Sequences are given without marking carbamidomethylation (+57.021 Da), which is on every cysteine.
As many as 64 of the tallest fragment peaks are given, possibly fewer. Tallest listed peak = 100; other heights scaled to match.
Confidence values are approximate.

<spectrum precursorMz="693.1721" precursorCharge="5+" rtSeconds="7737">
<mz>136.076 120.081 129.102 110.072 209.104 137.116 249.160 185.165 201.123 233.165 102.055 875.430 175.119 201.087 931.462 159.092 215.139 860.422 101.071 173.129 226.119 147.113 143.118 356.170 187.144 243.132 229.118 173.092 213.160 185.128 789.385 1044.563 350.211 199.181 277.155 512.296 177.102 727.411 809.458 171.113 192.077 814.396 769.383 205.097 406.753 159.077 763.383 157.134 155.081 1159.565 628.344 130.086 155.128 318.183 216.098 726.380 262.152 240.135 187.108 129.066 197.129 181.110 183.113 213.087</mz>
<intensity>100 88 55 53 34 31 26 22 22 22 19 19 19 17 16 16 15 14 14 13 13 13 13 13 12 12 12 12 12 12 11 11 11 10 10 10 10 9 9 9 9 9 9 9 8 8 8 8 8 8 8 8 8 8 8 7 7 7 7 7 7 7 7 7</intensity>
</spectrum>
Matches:
1. KKQQDVLGFLEANKIGFEEKDIAANEENRK [very likely, 90%]
Chemical formula: C151H245N43O50
Monoisotopic mass: 3460.7950 Da
Error: +8.4 ppm
Explained intensity: 28%
Bonds covered: 9 of 29
Source protein: Adapter SH3BGRL (SH3BGRL, O75368)
Position in protein: 18-47
Species: Homo sapiens
Neutral mass: 3460.824 Da
Ions assigned:
  101.071 Q immonium
  102.055 E immonium
  120.081 F immonium
  129.102 b2++
  130.086 y1-NH3
  147.113 y1
  318.183 LGF internal
  628.344 b5
  727.411 b6
  789.385 y6
  860.422 y7
  875.430 y15++
  931.462 y8
  1159.565 y10

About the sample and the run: In terms of species, the sample is from Homo sapiens. Conditions of this sample: material: breast tumour tissue (FFPE) spiked with super-SILAC mix. Enzyme used for proteolysis: trypsin. How were the ions fragmented? By HCD.